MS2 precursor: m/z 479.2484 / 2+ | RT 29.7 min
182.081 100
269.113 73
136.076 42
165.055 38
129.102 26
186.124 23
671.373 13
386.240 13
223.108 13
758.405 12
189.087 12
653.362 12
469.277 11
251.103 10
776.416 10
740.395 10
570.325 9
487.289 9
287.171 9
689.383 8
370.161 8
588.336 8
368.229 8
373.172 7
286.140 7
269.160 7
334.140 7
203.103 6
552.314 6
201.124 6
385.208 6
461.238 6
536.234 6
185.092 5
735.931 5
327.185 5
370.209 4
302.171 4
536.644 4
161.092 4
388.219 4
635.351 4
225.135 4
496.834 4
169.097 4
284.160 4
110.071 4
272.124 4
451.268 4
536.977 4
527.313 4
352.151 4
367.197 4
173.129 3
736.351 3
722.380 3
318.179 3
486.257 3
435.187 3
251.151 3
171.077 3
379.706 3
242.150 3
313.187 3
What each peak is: y1 +Y (182.081), y2 +S (269.113), y3 +T (370.161), b2 +GK (186.124), b3 +T (287.171), b4 +V (386.240), b5 +T (487.289), b6 +T (588.336), b7 +T (689.383), b8 +S (776.416), y2-18 (251.103), y3-18 (352.151), b2-17 (169.097), b3-18 (269.160), b4-18 (368.229), b5-18 (469.277), b6-18 (570.325), b7-18 (671.373), b8-18 (758.405), b8-18^2+ (379.706), internal TS-28 (161.092), internal TS-18 (171.077), internal TV-28 (173.129), internal TT-18 (185.092), internal TS (189.087), internal TV (201.124), internal TT (203.103), internal TVT-18 (284.160), internal TVT (302.171), imm. Y (136.076)
Candidate peptides:
1) GKTVTTTSY [confident]
Mods: none
Chemical formula: C41H68N10O16
Precursor mass error: +0.8 ppm
Source protein: Nuclear factor of activated T-cells, cytoplasmic 2 (NFATC2, Q13469)
Location: 481-489
Species: Homo sapiens
Precursor neutral mass: 956.482 Da
Stretches of unproven order: G1-K2

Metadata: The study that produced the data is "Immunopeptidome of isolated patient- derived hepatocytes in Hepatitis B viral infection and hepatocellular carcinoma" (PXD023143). organism=Homo sapiens. Sample conditions: extract: HLA-I bound peptides (immunoprecipitation). A protease was not used on the sample before the peptides were measured. Fragmentation was carried out by HCD, with Orbitrap Fusion Lumos as the instrument.